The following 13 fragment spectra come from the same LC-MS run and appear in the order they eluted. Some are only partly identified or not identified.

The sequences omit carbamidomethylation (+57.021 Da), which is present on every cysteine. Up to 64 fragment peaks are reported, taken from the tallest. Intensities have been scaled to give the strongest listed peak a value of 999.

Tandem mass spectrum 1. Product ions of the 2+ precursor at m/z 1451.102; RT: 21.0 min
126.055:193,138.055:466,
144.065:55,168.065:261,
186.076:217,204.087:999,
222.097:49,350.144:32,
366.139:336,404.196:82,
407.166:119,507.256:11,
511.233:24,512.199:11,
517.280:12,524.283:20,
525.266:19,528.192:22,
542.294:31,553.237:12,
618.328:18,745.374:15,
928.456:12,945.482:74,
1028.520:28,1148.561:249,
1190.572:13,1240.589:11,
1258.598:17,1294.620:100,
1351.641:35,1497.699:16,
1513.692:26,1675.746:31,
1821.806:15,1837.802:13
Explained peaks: 138.06 (ox HexNAc fragment) | 144.07 (ox HexNAc fragment) | 168.07 (ox HexNAc-2H2O) | 186.08 (ox HexNAc-H2O) | 204.09 (ox HexNAc) | 366.14 (ox HexHexNAc) | 404.20 (y3) | 512.20 (ox HexHexNAcFuc) | 517.28 (y4) | 524.28 (b6-H2O) | 525.27 (b6-NH3) | 528.19 (ox Hex2HexNAc) | 542.29 (b6) | 618.33 (y5) | 945.48 (Y0) | 1148.56 (Y1) | 1294.62 (Y1+Fuc) | 1351.64 (Y2) | 1497.70 (Y2+Fuc) | 1513.69 (Y3) | 1675.75 (Y4) | 1837.80 (Y5)
Candidate sequences:
* GGNVTLPCK, glycosylated (about 1956 Da of glycan, composition uncertain) 90%

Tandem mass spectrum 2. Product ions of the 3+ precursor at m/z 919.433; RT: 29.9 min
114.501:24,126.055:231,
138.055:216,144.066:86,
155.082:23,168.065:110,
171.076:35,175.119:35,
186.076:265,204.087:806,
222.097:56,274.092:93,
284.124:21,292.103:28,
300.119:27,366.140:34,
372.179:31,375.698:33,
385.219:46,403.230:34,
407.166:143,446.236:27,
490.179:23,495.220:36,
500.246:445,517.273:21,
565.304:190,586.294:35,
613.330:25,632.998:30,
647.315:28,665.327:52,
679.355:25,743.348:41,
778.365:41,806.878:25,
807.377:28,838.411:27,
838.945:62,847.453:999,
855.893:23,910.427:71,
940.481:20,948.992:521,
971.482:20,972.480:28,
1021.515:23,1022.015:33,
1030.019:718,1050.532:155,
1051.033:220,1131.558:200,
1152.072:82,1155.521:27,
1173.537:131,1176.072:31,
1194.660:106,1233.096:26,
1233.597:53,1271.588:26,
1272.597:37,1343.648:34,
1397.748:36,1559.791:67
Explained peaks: 138.06 (ox HexNAc fragment) | 144.07 (ox HexNAc fragment) | 168.07 (ox HexNAc-2H2O) | 175.12 (y1) | 186.08 (ox HexNAc-H2O) | 204.09 (ox HexNAc) | 274.09 (ox NeuAc-H2O) | 292.10 (ox NeuAc) | 366.14 (ox HexHexNAc) | 375.70 (b6^2+) | 385.22 (b3) | 446.24 (y4) | 495.22 (internal-EDLH) | 500.25 (b4) | 517.27 (y5) | 565.30 (Y0^3+) | 613.33 (b5) | 633.00 (Y1^3+) | 847.45 (Y0^2+) | 948.99 (Y1^2+) | 1194.66 (y12)
Candidate sequences:
* RVEDLHVGATVAPSSR and O-linked sugar of composition HexNAc3Hex1NeuAc1 (+1062.386 Da), position not fixed by the fragments 90%

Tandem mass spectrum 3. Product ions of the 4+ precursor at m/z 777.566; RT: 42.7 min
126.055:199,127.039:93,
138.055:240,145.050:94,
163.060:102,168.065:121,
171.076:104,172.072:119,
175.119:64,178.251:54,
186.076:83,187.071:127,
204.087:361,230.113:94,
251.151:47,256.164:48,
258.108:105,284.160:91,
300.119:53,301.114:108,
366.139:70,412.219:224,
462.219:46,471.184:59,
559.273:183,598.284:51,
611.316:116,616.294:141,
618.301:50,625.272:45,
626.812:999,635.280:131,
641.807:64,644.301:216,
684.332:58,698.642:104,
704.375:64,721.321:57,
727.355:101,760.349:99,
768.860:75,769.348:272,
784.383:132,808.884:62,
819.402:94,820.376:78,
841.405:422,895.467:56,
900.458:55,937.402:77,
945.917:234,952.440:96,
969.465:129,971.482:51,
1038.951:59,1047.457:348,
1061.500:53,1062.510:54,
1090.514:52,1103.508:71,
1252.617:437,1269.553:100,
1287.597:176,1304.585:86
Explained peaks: 138.06 (ox HexNAc fragment) | 168.07 (ox HexNAc-2H2O) | 175.12 (y1) | 186.08 (ox HexNAc-H2O) | 204.09 (ox HexNAc) | 366.14 (ox HexHexNAc) | 644.30 (y10^2+) | 698.64 (Y1^3+) | 808.88 (y13^2+) | 945.92 (Y0^2+) | 1047.46 (Y1^2+) | 1061.50 (y8) | 1062.51 (y8 13C) | 1287.60 (y10)
Candidate sequences:
* CN[Glycan:HexNAc2Hex5]DTIPEDYETHQLR 90%

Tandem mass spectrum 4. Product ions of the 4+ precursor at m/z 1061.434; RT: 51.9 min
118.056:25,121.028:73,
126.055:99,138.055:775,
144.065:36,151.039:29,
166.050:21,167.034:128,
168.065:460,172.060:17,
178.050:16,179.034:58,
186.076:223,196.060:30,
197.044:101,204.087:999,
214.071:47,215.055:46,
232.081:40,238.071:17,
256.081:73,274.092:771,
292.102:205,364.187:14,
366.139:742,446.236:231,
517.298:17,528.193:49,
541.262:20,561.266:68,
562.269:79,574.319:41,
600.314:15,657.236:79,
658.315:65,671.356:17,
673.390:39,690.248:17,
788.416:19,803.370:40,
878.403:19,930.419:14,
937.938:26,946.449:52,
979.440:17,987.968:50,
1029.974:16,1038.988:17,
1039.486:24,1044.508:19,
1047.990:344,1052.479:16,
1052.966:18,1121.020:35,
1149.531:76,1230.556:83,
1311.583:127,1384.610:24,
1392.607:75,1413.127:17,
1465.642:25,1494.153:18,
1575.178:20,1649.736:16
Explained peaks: 138.06 (ox HexNAc fragment) | 144.07 (ox HexNAc fragment) | 168.07 (ox HexNAc-2H2O) | 186.08 (ox HexNAc-H2O) | 204.09 (ox HexNAc) | 274.09 (ox NeuAc-H2O) | 292.10 (ox NeuAc) | 364.19 (b3) | 366.14 (ox HexHexNAc) | 446.24 (y4) | 528.19 (ox Hex2HexNAc) | 561.27 (y5) | 600.31 (b5) | 657.24 (ox HexHexNAcNeuAc) | 658.32 (y6) | 671.36 (b6) | 803.37 (y7-H2O) | 878.40 (y8) | 946.45 (Y0^2+) | 979.44 (y9) | 1047.99 (Y1^2+) | 1121.02 (Y1+Fuc^2+) | 1149.53 (Y2^2+) | 1230.56 (Y3^2+) | 1311.58 (Y4^2+) | 1392.61 (Y5^2+)
Candidate sequences:
* TVYVHAN[Glycan:HexNAc4Hex5Fuc1NeuAc2]QTGYPDPSSR 90%

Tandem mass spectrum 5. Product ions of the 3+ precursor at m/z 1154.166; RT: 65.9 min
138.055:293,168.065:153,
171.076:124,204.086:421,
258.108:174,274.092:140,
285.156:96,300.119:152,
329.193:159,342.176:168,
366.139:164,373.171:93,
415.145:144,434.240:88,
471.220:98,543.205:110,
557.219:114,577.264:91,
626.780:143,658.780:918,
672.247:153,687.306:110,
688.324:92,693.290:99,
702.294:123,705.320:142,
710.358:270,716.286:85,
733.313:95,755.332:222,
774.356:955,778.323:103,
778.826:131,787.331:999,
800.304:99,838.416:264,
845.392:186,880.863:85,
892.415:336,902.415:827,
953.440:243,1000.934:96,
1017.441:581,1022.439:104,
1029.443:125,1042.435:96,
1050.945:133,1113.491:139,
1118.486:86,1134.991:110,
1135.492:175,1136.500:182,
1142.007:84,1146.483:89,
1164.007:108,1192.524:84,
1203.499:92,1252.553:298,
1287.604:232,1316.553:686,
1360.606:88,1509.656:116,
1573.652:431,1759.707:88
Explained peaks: no ion series assigned
Candidate sequences: not identified

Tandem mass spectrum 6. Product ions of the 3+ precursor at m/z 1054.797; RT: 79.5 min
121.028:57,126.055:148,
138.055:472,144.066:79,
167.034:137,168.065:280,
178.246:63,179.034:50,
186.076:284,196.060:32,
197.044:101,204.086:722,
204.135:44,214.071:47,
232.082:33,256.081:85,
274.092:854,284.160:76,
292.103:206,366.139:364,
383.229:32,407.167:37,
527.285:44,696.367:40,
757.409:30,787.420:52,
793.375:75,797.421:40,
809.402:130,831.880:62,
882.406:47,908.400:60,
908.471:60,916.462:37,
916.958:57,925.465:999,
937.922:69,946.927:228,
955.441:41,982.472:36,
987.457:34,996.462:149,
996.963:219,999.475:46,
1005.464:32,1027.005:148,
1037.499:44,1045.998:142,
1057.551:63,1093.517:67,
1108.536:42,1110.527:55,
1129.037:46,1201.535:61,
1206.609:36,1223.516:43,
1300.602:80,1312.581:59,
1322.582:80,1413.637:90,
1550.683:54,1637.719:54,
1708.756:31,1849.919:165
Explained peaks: no ion series assigned
Candidate sequences: no peptide assigned

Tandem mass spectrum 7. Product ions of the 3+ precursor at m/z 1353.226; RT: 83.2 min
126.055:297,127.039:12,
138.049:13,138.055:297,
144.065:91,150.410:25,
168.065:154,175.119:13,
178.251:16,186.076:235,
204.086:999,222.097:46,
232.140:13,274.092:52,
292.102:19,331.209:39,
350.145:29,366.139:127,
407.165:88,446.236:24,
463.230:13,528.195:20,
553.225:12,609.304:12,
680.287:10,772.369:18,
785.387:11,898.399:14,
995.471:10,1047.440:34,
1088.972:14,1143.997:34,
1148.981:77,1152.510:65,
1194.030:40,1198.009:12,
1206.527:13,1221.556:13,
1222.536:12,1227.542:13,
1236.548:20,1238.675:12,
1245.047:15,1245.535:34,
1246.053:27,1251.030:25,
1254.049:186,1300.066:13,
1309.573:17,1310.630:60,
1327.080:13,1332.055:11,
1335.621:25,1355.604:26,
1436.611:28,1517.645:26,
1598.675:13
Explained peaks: 138.06 (ox HexNAc fragment) | 144.07 (ox HexNAc fragment) | 168.07 (ox HexNAc-2H2O) | 175.12 (y1) | 186.08 (ox HexNAc-H2O) | 204.09 (ox HexNAc) | 232.14 (y2) | 331.21 (y3) | 350.15 (internal-PHD) | 366.14 (ox HexHexNAc) | 446.24 (y4) | 463.23 (b4) | 528.20 (ox Hex2HexNAc) | 609.30 (y5) | 772.37 (y6) | 1047.44 (y17^2+) | 1152.51 (Y0^2+) | 1221.56 (y10) | 1254.05 (Y1^2+) | 1327.08 (Y1+Fuc^2+) | 1355.60 (Y2^2+) | 1436.61 (Y3^2+) | 1598.68 (Y5^2+)
Candidate sequences:
* LPHDCFQNATNSFYYDVGR, glycosylated (about 1753 Da of glycan, composition uncertain), taking the precursor as the M+1 isotope peak 90%

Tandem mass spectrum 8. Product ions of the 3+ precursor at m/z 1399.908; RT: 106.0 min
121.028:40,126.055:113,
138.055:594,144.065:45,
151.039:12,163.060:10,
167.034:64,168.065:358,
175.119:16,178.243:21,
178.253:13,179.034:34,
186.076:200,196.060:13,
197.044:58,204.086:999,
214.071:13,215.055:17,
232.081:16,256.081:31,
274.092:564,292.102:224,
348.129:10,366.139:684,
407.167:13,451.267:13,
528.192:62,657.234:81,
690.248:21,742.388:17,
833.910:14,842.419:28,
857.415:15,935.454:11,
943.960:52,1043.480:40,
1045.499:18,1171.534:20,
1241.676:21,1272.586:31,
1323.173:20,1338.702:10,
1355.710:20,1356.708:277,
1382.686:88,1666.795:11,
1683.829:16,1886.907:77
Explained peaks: 138.06 (ox HexNAc fragment) | 144.07 (ox HexNAc fragment) | 168.07 (ox HexNAc-2H2O) | 175.12 (y1) | 186.08 (ox HexNAc-H2O) | 204.09 (ox HexNAc) | 274.09 (ox NeuAc-H2O) | 292.10 (ox NeuAc) | 366.14 (ox HexHexNAc) | 451.27 (y3) | 528.19 (ox Hex2HexNAc) | 657.23 (ox HexHexNAcNeuAc) | 742.39 (y5) | 842.42 (Y0^2+) | 857.42 (y6) | 943.96 (Y1^2+) | 1043.48 (y8) | 1045.50 (Y2^2+) | 1171.53 (y9) | 1272.59 (y10) | 1683.83 (Y0) | 1886.91 (Y1)
Candidate sequences:
* LANLTQGEDQYYLR with an N-glycan of about 2514 Da, composition not settled 90%

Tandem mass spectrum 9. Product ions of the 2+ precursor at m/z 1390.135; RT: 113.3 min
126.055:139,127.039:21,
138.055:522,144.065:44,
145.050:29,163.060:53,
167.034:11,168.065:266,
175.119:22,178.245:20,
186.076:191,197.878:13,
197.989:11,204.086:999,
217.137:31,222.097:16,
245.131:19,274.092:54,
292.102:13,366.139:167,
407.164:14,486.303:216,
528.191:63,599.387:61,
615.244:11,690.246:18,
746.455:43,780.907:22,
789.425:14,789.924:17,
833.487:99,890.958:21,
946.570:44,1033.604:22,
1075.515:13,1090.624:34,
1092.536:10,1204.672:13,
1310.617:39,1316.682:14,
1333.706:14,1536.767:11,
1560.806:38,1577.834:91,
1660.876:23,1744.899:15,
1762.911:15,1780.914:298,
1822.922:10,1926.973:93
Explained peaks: 138.06 (ox HexNAc fragment) | 144.07 (ox HexNAc fragment) | 168.07 (ox HexNAc-2H2O) | 175.12 (y1) | 186.08 (ox HexNAc-H2O) | 204.09 (ox HexNAc) | 217.14 (a2) | 245.13 (b2) | 366.14 (ox HexHexNAc) | 486.30 (y4) | 528.19 (ox Hex2HexNAc) | 599.39 (y5) | 615.24 (b6-NH3) | 746.46 (y6) | 789.43 (Y0^2+) | 789.92 (Y0^2+ 13C) | 833.49 (y7) | 890.96 (Y1^2+) | 946.57 (y8) | 1033.60 (y9) | 1075.52 (b10-NH3) | 1090.62 (y10) | 1092.54 (b10) | 1204.67 (y11) | 1316.68 (y12-NH3) | 1333.71 (y12) | 1577.83 (Y0) | 1780.91 (Y1) | 1926.97 (Y1+Fuc)
Candidate sequences:
* MIENGSLSFLPTLR with an N-glycan of about 1200 Da, composition not settled, taking the precursor as the M+1 isotope peak 90%

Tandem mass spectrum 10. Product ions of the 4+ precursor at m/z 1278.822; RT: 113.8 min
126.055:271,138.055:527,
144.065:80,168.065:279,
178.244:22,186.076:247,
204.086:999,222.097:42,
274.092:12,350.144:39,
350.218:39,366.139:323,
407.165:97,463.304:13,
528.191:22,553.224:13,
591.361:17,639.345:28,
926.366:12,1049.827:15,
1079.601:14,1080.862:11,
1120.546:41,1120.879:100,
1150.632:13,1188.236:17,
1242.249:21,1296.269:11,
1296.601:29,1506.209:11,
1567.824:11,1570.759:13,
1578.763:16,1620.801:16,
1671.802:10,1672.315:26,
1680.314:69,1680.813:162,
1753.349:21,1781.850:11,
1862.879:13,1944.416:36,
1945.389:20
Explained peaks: 138.06 (ox HexNAc fragment) | 144.07 (ox HexNAc fragment) | 168.07 (ox HexNAc-2H2O) | 186.08 (ox HexNAc-H2O) | 204.09 (ox HexNAc) | 350.22 (b3) | 366.14 (ox HexHexNAc) | 463.30 (b4) | 528.19 (ox Hex2HexNAc) | 591.36 (b5) | 639.35 (y5) | 1079.60 (b9) | 1120.55 (Y1^3+) | 1120.88 (Y1^3+ 13C) | 1150.63 (b10) | 1188.24 (Y2^3+) | 1242.25 (Y3^3+) | 1296.27 (Y4^3+) | 1296.60 (Y4^3+ 13C) | 1578.76 (Y0^2+) | 1680.31 (Y1^2+) | 1680.81 (Y1^2+ 13C) | 1753.35 (Y1+Fuc^2+) | 1781.85 (Y2^2+) | 1862.88 (Y3^2+)
Candidate sequences:
* VIHLQFNNIASITDDTFCKANDTSYIR carrying about 1956 Da of N-glycan of unsettled composition 90%

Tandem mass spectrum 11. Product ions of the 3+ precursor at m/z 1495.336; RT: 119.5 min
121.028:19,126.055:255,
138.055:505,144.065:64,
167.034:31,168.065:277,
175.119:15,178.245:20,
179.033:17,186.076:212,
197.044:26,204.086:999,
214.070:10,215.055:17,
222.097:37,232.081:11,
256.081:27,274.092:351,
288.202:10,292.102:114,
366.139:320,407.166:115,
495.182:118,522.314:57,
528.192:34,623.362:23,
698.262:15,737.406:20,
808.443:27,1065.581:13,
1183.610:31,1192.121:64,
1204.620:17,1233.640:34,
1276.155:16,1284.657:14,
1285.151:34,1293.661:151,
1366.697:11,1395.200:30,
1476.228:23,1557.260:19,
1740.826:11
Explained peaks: 138.06 (ox HexNAc fragment) | 144.07 (ox HexNAc fragment) | 168.07 (ox HexNAc-2H2O) | 175.12 (y1) | 186.08 (ox HexNAc-H2O) | 204.09 (ox HexNAc) | 274.09 (ox NeuAc-H2O) | 288.20 (y2) | 292.10 (ox NeuAc) | 366.14 (ox HexHexNAc) | 522.31 (y4) | 528.19 (ox Hex2HexNAc) | 623.36 (y5) | 737.41 (y6) | 808.44 (y7) | 1065.58 (y10) | 1192.12 (Y0^2+) | 1204.62 (b12) | 1293.66 (Y1^2+) | 1366.70 (Y1+Fuc^2+) | 1395.20 (Y2^2+) | 1476.23 (Y3^2+) | 1557.26 (Y4^2+)
Candidate sequences:
* LGLSFNSISAVDN[Glycan:HexNAc5Hex4Fuc1NeuAc1]GSLANTPHLR 90%

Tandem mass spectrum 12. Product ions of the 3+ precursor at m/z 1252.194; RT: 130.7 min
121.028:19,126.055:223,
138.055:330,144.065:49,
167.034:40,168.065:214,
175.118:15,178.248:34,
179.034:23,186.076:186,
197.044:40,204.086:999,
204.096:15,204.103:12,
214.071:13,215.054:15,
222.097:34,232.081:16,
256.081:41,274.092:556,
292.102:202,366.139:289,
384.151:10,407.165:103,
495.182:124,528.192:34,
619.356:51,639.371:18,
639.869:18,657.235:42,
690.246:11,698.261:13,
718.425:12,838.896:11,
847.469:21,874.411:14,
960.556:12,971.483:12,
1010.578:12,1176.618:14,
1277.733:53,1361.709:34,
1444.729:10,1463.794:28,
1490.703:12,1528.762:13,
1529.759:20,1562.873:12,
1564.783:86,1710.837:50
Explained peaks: 138.06 (ox HexNAc fragment) | 144.07 (ox HexNAc fragment) | 168.07 (ox HexNAc-2H2O) | 175.12 (y1) | 186.08 (ox HexNAc-H2O) | 204.09 (ox HexNAc) | 274.09 (ox NeuAc-H2O) | 292.10 (ox NeuAc) | 366.14 (ox HexHexNAc) | 384.15 (b4-H2O) | 528.19 (ox Hex2HexNAc) | 619.36 (y5) | 657.24 (ox HexHexNAcNeuAc) | 718.43 (y6) | 847.47 (y7) | 960.56 (y8) | 1176.62 (y10) | 1361.71 (Y0) | 1564.78 (Y1) | 1710.84 (Y1+Fuc)
Candidate sequences:
* N[Glycan:HexNAc5Hex4Fuc1NeuAc2]ASEIEVPFVTR isolated at M+1 90%

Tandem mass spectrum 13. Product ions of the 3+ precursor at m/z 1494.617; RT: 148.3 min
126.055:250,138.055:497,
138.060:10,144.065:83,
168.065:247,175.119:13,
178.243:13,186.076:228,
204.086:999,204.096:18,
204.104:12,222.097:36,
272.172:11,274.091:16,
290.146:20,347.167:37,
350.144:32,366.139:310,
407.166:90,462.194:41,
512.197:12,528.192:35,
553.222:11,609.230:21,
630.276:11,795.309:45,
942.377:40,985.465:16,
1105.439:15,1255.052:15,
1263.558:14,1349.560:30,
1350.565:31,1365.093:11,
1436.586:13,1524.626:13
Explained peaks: no ion series assigned
Candidate sequences: unidentified

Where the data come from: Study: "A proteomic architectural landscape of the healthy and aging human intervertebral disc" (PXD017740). Sampled organism(s): Homo sapiens. Sample conditions: material: intervertebral disc; extract: 4M guanidine hydrochloride extract, tryptic peptides; fraction: high pH reversed-phase fraction 2. Peptides were generated by digestion with trypsin. Instrument and fragmentation method: Orbitrap Fusion Lumos, HCD.